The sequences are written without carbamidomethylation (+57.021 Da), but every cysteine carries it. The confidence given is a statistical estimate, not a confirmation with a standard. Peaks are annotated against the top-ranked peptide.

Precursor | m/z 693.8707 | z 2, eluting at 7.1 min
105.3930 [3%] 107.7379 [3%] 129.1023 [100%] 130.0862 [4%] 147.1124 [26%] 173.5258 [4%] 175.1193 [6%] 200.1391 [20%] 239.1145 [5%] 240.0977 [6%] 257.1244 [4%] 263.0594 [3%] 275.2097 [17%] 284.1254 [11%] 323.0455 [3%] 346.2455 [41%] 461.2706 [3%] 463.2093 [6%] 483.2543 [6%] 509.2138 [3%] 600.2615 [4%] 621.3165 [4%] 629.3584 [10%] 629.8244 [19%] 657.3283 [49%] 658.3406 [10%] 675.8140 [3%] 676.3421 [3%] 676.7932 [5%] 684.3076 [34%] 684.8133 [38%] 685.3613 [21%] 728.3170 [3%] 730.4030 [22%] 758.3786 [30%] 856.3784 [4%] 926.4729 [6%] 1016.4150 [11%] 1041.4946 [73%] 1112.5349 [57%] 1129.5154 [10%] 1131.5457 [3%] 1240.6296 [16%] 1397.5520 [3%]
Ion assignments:
- y1-H2O, 129.1023
- y1-NH3, 130.0862
- y1, 147.1124
- internal AK, 200.1391
- y2, 275.2097
- internal PAD, 284.1254
- y3, 346.2455
- y4, 461.2706
- internal PADAK, 483.2543
- y6, 629.3584
- b6, 657.3283
- prec-NH3++, 685.3613
- y7, 730.4030
- b7, 758.3786
- b9, 926.4729
- b10, 1041.4946
- b11, 1112.5349
- y11, 1131.5457
- b12, 1240.6296
Sequence: VRTNADTPADAKK (very strong)
Monoisotopic mass: 1385.7263 Da
Mass error: +0.4 ppm
Matched intensity: 73%
Cleavages seen: 7 of 12
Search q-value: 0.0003
Neutral mass: 1385.727 Da

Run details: The proteins had been digested by trypsin.